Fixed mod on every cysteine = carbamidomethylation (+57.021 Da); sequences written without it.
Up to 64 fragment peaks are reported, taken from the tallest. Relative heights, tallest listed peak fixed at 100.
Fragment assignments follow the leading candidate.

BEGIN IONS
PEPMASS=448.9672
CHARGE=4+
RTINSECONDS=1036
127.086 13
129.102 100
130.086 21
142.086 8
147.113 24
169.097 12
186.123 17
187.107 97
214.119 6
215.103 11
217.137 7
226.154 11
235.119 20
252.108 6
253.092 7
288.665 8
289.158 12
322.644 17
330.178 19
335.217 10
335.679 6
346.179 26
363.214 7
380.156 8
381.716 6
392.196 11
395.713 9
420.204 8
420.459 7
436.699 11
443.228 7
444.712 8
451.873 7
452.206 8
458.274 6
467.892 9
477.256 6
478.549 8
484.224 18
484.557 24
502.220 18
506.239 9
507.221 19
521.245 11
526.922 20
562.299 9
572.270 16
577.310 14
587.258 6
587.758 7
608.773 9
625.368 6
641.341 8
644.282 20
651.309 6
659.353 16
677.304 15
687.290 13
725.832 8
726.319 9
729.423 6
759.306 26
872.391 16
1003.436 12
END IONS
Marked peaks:
129.102,y1-H2O
187.107,a2
346.179,b6++
759.306,y6
147.113,y1
484.557,y12+++ M+1
130.086,y1-NH3
526.922,y13+++
644.282,y5
235.119,internal PH
507.221,y4
484.224,y12+++
502.220,y8++
322.644,y5++
186.123,internal NV-CO
872.391,y7
677.304,y11++
577.310,b5
289.158,b5++
1003.436,y8
436.699,y7++
392.196,y3
215.103,b2
226.154,internal KP
608.773,y10++
467.892,b12+++
395.713,b7++
725.832,y12++
452.206,y11+++ M+1
444.712,precursor-NH3++++
380.156,y6++
363.214,internal KPH
451.873,y11+++
253.092,internal DH
214.119,internal NV
477.256,internal KPHN
252.108,internal HN
Proposed sequence: DVKPHNVMIDHDNMK
Confidence: 0.99
Modifications: none; Elemental formula: C75H121N23O24S2; Calculated monoisotopic mass: 1791.8396 Da; Matched intensity: 73%; Cleavages seen: 12 of 14; Measured neutral mass: 1791.840 Da

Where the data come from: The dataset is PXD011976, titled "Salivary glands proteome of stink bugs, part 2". Derived from Nezara viridula. Sample conditions: material: salivary glands; sex and stage: mature female; extract: soluble protein extract, trypsin digest. Proteins were digested with trypsin. The mass spectrometer used for acquisition was Q Exactive Plus.